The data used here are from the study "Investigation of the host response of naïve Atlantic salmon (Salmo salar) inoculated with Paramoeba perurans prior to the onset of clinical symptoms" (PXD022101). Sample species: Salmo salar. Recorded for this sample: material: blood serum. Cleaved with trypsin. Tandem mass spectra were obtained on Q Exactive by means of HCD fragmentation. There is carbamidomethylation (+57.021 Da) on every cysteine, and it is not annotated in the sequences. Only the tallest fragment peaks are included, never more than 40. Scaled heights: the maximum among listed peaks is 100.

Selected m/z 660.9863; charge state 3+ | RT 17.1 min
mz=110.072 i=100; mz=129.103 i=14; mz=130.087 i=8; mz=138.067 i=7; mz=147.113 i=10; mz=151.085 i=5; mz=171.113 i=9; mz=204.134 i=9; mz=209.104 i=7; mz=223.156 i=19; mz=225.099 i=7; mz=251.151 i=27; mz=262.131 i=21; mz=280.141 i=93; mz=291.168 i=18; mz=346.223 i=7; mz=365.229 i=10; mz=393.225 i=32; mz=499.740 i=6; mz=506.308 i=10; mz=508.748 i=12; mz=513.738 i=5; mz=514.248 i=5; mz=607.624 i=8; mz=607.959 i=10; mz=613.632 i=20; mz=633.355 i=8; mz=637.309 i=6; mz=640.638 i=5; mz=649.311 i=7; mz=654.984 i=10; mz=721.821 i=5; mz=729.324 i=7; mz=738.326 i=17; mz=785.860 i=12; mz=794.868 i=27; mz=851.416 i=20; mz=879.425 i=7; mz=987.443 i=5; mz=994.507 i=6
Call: AAHLLGGETDHSHTLQSGK with a sodium ion in place of a proton (+21.982 Da); the site is not settled
Conf.: about even
Peak identities: [(110.072, "immonium H"), (129.103, "y_1-H2O"), (130.087, "y_1-NH3"), (147.113, "y_1"), (171.113, "internal LG"), (204.134, "y_2"), (209.104, "internal AH"), (223.156, "internal HL-CO"), (225.099, "internal HS"), (251.151, "internal HL"), (262.131, "b_3-H2O"), (280.141, "b_3"), (291.168, "y_3"), (365.229, "a_4"), (393.225, "b_4"), (506.308, "b_5"), (613.632, "y_17 3+"), (633.355, "y_6"), (637.309, "y_18 3+"), (654.984, "p-H2O 3+"), (729.324, "y_14-H2O 2+"), (738.326, "y_14 2+"), (785.860, "y_15-H2O 2+"), (794.868, "y_15 2+"), (851.416, "y_16 2+"), (987.443, "b_10"), (994.507, "y_9")]